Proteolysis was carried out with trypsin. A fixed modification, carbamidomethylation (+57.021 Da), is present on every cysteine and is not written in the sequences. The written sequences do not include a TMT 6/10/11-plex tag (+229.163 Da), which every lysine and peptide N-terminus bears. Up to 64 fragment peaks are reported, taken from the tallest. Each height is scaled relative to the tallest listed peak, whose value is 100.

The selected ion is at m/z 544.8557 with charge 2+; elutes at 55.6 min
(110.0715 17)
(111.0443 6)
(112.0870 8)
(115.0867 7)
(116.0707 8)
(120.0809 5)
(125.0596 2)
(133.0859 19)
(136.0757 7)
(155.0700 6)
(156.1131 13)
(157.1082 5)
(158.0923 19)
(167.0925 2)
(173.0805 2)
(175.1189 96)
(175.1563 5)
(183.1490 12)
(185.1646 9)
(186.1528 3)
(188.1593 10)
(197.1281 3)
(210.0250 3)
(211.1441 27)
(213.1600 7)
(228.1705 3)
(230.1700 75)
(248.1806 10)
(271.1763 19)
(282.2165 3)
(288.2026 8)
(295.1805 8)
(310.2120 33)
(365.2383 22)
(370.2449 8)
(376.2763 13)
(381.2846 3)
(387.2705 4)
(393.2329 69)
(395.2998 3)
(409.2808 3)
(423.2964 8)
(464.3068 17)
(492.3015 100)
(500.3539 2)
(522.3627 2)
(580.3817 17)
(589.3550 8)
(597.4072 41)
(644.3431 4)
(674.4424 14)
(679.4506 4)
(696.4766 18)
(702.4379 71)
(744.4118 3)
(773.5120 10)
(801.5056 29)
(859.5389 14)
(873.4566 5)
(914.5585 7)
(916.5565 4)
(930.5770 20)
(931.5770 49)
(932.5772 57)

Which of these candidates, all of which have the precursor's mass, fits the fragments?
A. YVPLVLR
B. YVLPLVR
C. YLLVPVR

It's A: YVPLVLR. The b and y ion matches total 11 for A, 7 for B and 3 for C.

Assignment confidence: confident
Ion assignments:
492.3015 → b2
175.1189 → y1
230.1700 → whole tag
702.4379 → b4
393.2329 → b1
597.4072 → y5
310.2120 → int(VPL)
801.5056 → b5
211.1441 → int(PL)
365.2383 → a1
158.0923 → y1-NH3
271.1763 → y2-NH3
696.4766 → y6
580.3817 → y5-NH3
464.3068 → a2
674.4424 → a4
183.1490 → int(PL-CO)
773.5120 → a5
185.1646 → int(LV-CO)
423.2964 → int(PLVL)
288.2026 → y2
589.3550 → b3
112.0870 → R-NH3 immonium
370.2449 → y3-NH3
136.0757 → Y immonium
213.1600 → int(LV)
157.1082 → y1-H2O
387.2705 → y3
679.4506 → y6-NH3
197.1281 → int(VP)
409.2808 → int(VPLV)
500.3539 → y4